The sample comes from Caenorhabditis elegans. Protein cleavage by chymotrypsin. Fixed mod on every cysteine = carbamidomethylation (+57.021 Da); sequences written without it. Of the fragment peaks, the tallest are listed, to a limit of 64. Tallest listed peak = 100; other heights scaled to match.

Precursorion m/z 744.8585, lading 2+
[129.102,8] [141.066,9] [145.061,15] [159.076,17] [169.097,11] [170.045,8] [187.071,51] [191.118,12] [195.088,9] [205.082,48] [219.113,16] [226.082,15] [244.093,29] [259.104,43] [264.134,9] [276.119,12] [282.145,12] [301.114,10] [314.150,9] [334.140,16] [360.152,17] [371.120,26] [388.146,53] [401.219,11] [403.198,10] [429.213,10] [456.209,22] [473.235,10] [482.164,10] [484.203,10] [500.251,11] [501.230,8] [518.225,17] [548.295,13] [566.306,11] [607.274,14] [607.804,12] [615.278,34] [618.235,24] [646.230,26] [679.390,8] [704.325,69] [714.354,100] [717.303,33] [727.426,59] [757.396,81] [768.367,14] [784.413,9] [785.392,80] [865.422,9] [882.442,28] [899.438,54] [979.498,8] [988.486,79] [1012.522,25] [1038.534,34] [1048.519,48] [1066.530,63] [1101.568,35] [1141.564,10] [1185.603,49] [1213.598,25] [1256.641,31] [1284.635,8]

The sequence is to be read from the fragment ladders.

The precursor ion at m/z 744.8585 carries charge 2+, so its neutral mass is 1487.702 Da.

Reading from the C-terminal end, the y series starts at water plus a proton (19.018):
y ion 205.082: +186.064 = maybe W, or A + D, or E + G; order not shown
y ion 276.119: +71.037 = A
y ion 607.274: +331.155 = an open gap
y ion 704.325: +97.051 = P
y ion 988.486: +284.161 = maybe Q + R; order not shown
y ion 1101.568: +113.082 = L/I
Final y -> MH+: 387.14 = an open gap

b ions read from the N-terminal end; the starting point is a proton (1.007):
b2 145.061: +144.054 = maybe G + S; order not shown
b3 259.104: +114.043 = N
b4 388.146: +129.042 = E
b5 501.230: +113.084 = L/I
b7 714.354: +213.124 = maybe G + R, or N + V; order not shown
b8 785.392: +71.038 = A
b9 882.442: +97.050 = P
b10 979.498: +97.056 = P
b11 1066.530: +87.032 = S
b12 1213.598: +147.068 = F
b13 1284.635: +71.037 = A
Subtracting water and the last b ion from MH+: 186.06 = maybe W, or A + D, or E + G; order not shown

Partial sequence: [144.054 Da]NEL[213.124 Da]APPSFA[186.064 Da]. Mass does not tell L from I, so L stands for either.

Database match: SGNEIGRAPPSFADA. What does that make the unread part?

The gap of 144.054 is SG, calculated 144.053.
The gap of 213.124 is GR, calculated 213.123.
The gap of 186.064 is DA, calculated 186.064.
The peptide's calculated mass is 1487.700 Da.

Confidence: high, 99%
Peak labels:
145.06 → b2
169.10 → AP internal
187.07 → y2-H2O
191.12 → FA-CO internal
205.08 → y2
219.11 → FA internal
226.08 → NE-H2O internal
244.09 → NE internal
259.10 → b3
264.13 → PPS-H2O internal
276.12 → y3
282.15 → PPS internal
301.11 → GNE internal
334.14 → FAD internal
360.15 → a4
371.12 → b4-NH3
388.15 → b4
403.20 → PSFA internal
429.21 → PPSF internal
473.24 → a5
484.20 → b5-NH3
500.25 → PPSFA internal
501.23 → b5
518.23 → PSFAD internal
607.27 → y6
615.28 → PPSFAD internal
704.33 → y7
714.35 → b7
757.40 → a8
768.37 → b8-NH3
785.39 → b8
865.42 → b9-NH3
882.44 → b9
979.50 → b10
988.49 → y10
1038.53 → a11
1048.52 → b11-H2O
1066.53 → b11
1101.57 → y11
1185.60 → a12
1213.60 → b12
1256.64 → a13
1284.64 → b13